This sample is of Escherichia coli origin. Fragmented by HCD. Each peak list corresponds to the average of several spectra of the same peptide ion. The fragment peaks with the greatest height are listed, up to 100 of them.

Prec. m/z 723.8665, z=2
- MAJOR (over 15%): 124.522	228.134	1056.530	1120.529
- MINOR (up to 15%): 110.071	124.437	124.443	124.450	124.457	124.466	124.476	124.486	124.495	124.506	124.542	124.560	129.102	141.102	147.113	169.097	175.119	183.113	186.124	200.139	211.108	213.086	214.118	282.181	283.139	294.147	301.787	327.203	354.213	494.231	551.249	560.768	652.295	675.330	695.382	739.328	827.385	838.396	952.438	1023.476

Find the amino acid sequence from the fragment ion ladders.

The precursor, m/z 723.8665 with charge state 2+, has neutral mass 1445.718 Da.

y ladder (C-terminus first), start = water + proton (19.018):
y1 147.113: +128.095 = K
y2 294.147: +147.034 = M(+15.99)
y4 551.249: +257.102 = possibly A + W, or E + Q
y5 652.295: +101.046 = T
y6 739.328: +87.033 = S
y7 838.396: +99.068 = V
y8 952.438: +114.042 = N
y9 1023.476: +71.038 = A
y10 1120.529: +97.053 = P
From the final y ion to the full peptide (MH+): 326.20 = a stretch of undetermined residues

The b ions, taken from the N-terminus, build up from a proton (1.007):
b2 228.134: +227.127 = possibly A + R, or L/I + N, or Q + V
b3 327.203: +99.069 = V

Partial sequence: {227.127}VPANVST{257.102}M(+15.99)K.

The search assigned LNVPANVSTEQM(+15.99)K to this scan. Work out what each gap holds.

227.127 = LN (calculated 227.127)
257.102 = EQ (calculated 257.101)
Whole peptide: calculated 1445.718 Da, measured 1445.718.

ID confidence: 99%
Fragment annotation: 147.113 [y1]; 294.147 [y2]; 551.249 [y4]; 652.295 [y5]; 739.328 [y6]; 838.396 [y7]; 952.438 [y8]; 1023.476 [y9]; 1120.529 [y10]; 560.768 [y10^2+]; 228.134 [b2]; 327.203 [b3]; 129.102 [y1-H2O]; 675.330 [y6-CH4SO]; 1056.530 [y10-CH4SO]; 211.108 [b2-NH3]; 200.139 [a2]; 141.102 [internal PA-CO]; 169.097 [internal PA]; 186.124 [internal NV-CO]; 214.118 [internal NV]; 283.139 [internal PAN]